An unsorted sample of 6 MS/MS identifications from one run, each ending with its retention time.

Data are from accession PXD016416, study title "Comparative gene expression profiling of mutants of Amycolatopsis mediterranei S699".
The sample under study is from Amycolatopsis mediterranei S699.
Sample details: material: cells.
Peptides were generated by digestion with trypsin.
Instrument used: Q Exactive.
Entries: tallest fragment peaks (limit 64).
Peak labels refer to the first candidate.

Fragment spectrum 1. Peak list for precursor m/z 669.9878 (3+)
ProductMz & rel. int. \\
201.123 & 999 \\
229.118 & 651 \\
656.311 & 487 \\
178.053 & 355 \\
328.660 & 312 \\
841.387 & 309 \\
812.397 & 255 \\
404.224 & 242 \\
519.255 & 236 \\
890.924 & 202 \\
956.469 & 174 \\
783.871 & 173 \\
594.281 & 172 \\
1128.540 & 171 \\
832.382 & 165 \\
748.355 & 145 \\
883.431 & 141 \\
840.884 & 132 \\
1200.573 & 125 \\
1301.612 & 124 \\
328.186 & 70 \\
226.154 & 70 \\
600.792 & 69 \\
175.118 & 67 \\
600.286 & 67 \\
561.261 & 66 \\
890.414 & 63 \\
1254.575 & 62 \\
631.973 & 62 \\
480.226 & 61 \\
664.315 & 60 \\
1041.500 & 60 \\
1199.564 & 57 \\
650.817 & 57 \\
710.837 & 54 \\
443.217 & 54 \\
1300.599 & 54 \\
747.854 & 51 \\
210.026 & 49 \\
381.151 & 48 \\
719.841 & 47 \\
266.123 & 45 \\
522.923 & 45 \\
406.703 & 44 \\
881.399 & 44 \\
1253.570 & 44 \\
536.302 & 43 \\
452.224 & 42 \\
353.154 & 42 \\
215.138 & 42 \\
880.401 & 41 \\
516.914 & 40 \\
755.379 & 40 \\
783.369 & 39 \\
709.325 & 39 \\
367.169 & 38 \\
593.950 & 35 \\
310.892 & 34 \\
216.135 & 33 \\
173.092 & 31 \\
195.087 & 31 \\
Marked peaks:
m/z 175.118: y1 +R
m/z 404.224: y3 +QT
m/z 519.255: y4 +D
m/z 656.311: y5 +H
m/z 328.660: y5++
m/z 755.379: y6 +V
m/z 812.397: y7 +G
m/z 406.703: y7++
m/z 883.431: y8 +A
m/z 1041.500: y10 +GT
m/z 1128.540: y11 +S
m/z 1199.564: y12 +A
m/z 600.286: y12++
m/z 1300.599: y13 +T
m/z 650.817: y13++
m/z 747.854: y15++ +GH
m/z 783.369: y16++ +A
m/z 840.884: y17++ +D
m/z 890.414: y18++ +V
m/z 593.950: y18+++
m/z 229.118: b2 +DL
m/z 328.186: b3 +V
m/z 443.217: b4 +D
m/z 880.401: b9
m/z 1253.570: b14
m/z 710.837: y14-NH3++
m/z 832.382: y17-NH3++
m/z 201.123: a2
m/z 664.315: prec-NH3+++
m/z 173.092: int. TA
m/z 195.087: int. GH
m/z 266.123: int. AGH
m/z 367.169: int. AGHT
m/z 381.151: int. HDQ
m/z 600.792: y12++ isotope
m/z 881.399: b9 isotope
m/z 1254.575: b14 isotope
Ranking:
- DLVDAGHTASGTAGVHDQTR: 99%
tR = 28.9 min

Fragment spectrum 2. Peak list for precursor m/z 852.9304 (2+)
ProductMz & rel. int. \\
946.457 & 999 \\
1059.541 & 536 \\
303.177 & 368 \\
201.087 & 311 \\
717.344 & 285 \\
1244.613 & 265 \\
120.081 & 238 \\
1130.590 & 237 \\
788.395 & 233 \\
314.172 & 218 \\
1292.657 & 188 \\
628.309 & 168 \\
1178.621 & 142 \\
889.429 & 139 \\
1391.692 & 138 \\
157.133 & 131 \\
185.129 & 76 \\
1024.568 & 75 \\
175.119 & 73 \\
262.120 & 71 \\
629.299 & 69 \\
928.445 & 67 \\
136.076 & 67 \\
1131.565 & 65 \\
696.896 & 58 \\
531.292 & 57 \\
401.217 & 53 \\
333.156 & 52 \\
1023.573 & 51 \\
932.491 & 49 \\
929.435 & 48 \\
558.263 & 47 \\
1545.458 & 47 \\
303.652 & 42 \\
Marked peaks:
m/z 175.119: y1 +R
m/z 303.177: y3 +GA
m/z 531.292: y5 +LD
m/z 717.344: y7 +GE
m/z 788.395: y8 +A
m/z 889.429: y9 +T
m/z 946.457: y10 +G
m/z 1059.541: y11 +L
m/z 1130.590: y12 +A
m/z 1244.613: y13 +N
m/z 1391.692: y14 +F
m/z 201.087: b2 +EA
m/z 314.172: b3 +L
m/z 928.445: y10-H2O
m/z 929.435: y10-NH3
m/z 558.263: b5-NH3
m/z 628.309: b6-H2O
m/z 629.299: b6-NH3
m/z 157.133: int. AL-CO
m/z 185.129: int. AL
m/z 262.120: int. FN
m/z 333.156: int. FNA
m/z 120.081: imm(F)
Ranking:
- EALFNALGTAGELDGAR: 99%
tR = 49.6 min

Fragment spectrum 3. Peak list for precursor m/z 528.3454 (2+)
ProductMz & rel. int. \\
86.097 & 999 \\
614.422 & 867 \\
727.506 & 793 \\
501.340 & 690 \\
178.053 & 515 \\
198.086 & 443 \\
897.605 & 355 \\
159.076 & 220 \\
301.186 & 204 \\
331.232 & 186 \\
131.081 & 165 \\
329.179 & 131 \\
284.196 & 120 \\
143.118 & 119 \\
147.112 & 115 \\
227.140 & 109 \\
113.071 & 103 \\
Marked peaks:
m/z 147.112: y1 +K
m/z 331.232: y3 +AL
m/z 501.340: y5 +GI
m/z 614.422: y6 +L
m/z 727.506: y7 +L
m/z 897.605: y9 +GL
m/z 159.076: b2 +GT
m/z 329.179: b4 +GL
m/z 198.086: b3-H2O
m/z 131.081: a2
m/z 301.186: a4
m/z 284.196: int. GLL
m/z 86.097: imm(L/I)
Ranking:
- GTGLLLGIALK: 99%
tR = 50.6 min

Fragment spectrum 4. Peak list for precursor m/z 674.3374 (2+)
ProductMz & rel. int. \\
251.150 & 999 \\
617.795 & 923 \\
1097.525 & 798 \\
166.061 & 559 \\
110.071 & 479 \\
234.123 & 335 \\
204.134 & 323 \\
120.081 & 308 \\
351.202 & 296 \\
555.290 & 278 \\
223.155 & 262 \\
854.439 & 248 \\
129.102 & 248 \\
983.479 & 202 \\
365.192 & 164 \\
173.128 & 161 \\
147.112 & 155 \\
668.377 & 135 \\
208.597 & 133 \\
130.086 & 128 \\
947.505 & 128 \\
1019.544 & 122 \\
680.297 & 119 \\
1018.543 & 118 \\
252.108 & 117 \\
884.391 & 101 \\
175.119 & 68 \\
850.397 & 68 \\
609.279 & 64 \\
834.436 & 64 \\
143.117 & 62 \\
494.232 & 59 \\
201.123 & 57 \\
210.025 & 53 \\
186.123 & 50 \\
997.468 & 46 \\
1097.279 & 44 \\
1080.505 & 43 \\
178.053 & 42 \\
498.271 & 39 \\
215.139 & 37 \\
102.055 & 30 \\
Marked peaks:
m/z 147.112: y1 +K
m/z 204.134: y2 +G
m/z 351.202: y3 +F
m/z 498.271: y4 +F
m/z 555.290: y5 +G
m/z 668.377: y6 +I
m/z 854.439: y8 +GE
m/z 983.479: y9 +E
m/z 1097.525: y10 +N
m/z 617.795: y11++ +H
m/z 251.150: b2 +IH
m/z 365.192: b3 +N
m/z 494.232: b4 +E
m/z 680.297: b6 +GE
m/z 850.397: b8 +IG
m/z 997.468: b9 +F
m/z 129.102: y1-H2O
m/z 130.086: y1-NH3
m/z 186.123: y2-H2O
m/z 1080.505: y10-NH3
m/z 609.279: y11-NH3++
m/z 223.155: a2
m/z 252.108: int. HN
m/z 102.055: imm(E)
m/z 110.071: imm(H)
m/z 120.081: imm(F)
Ranking:
- IHNEGEIGFFGK: 99%
tR = 48.6 min

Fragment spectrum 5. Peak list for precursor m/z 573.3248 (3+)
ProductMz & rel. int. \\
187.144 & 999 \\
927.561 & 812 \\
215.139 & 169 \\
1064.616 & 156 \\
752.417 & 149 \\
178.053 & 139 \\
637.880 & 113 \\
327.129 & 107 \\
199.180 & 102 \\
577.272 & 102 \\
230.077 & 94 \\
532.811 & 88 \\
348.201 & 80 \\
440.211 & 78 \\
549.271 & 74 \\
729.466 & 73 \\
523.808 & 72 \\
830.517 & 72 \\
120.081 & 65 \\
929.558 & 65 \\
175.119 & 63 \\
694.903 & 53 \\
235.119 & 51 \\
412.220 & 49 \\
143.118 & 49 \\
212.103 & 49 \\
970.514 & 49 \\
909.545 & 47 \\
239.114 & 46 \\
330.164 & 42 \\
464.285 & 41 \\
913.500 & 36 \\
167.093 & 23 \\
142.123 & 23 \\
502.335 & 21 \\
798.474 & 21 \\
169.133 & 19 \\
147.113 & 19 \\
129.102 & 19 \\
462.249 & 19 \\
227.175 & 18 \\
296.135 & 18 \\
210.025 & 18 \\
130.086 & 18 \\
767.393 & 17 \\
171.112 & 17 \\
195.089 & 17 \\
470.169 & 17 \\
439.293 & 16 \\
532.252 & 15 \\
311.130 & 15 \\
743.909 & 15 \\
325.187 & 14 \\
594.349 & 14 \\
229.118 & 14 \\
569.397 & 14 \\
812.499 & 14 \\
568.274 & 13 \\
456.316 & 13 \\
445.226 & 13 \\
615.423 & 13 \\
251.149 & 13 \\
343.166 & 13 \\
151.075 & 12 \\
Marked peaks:
m/z 175.119: y1 +R
m/z 502.335: y4 +TIL
m/z 615.423: y5 +I
m/z 729.466: y7 +GG
m/z 830.517: y8 +T
m/z 927.561: y9 +P
m/z 464.285: y9++
m/z 1064.616: y10 +H
m/z 532.811: y10++
m/z 637.880: y12++ +PL
m/z 694.903: y13++ +N
m/z 752.417: y14++ +D
m/z 215.139: b2 +TL
m/z 330.164: b3 +D
m/z 812.499: y8-H2O
m/z 909.545: y9-H2O
m/z 523.808: y10-H2O++
m/z 743.909: y14-NH3++
m/z 187.144: a2
m/z 143.118: int. GI-CO
m/z 171.112: int. GI
m/z 199.180: int. IL-CO
m/z 212.103: int. NP
m/z 227.175: int. IL
m/z 229.118: int. LD
m/z 230.077: int. DN
m/z 235.119: int. HP
m/z 251.149: int. LH
m/z 325.187: int. NPL
m/z 327.129: int. DNP
m/z 348.201: int. PLH
m/z 440.211: int. LDNP
m/z 462.249: int. NPLH
Ranking:
- TLDNPLHPTGGITILR: 99%
tR = 44.5 min

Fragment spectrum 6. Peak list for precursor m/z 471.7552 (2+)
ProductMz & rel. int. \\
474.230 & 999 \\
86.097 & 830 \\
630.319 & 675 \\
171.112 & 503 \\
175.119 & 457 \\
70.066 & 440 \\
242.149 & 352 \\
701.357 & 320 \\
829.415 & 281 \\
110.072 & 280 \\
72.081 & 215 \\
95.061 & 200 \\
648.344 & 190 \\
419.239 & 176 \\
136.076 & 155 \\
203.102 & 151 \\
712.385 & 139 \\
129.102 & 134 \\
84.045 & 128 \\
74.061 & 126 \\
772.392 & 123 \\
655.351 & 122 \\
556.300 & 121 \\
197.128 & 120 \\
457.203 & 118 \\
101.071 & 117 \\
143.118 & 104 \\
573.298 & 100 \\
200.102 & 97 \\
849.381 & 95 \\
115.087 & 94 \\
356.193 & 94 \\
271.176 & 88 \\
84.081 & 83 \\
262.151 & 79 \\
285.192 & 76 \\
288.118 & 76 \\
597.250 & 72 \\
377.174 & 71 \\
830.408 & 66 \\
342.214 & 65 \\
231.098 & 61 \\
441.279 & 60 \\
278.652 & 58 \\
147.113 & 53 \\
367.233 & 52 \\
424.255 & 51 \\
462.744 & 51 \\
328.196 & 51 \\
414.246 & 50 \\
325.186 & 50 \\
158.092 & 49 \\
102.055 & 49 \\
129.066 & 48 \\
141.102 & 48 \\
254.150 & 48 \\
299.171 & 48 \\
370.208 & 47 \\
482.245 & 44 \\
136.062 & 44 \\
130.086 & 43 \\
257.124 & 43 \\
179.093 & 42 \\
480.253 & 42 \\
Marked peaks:
m/z 175.119: y1 +R
m/z 377.174: y3 +SD
m/z 474.230: y4 +P
m/z 573.298: y5 +V
m/z 630.319: y6 +G
m/z 701.357: y7 +A
m/z 772.392: y8 +A
m/z 829.415: y9 +G
m/z 171.112: b2 +LG
m/z 242.149: b3 +A
m/z 370.208: b5 +AG
m/z 158.092: y1-NH3
m/z 457.203: y4-NH3
m/z 143.118: a2
m/z 342.214: a5
m/z 462.744: prec-H2O++
m/z 101.071: int. GA-CO
m/z 129.066: int. GA
m/z 197.128: int. VP
m/z 200.102: int. GAA
m/z 254.150: int. GVP
m/z 257.124: int. GAAG
m/z 299.171: int. AAGV
m/z 325.186: int. AGVP
m/z 70.066: imm(P)
m/z 72.081: imm(V)
m/z 86.097: imm(L/I)
Ranking:
- LGAAGVPSDR: 99%
tR = 26.6 min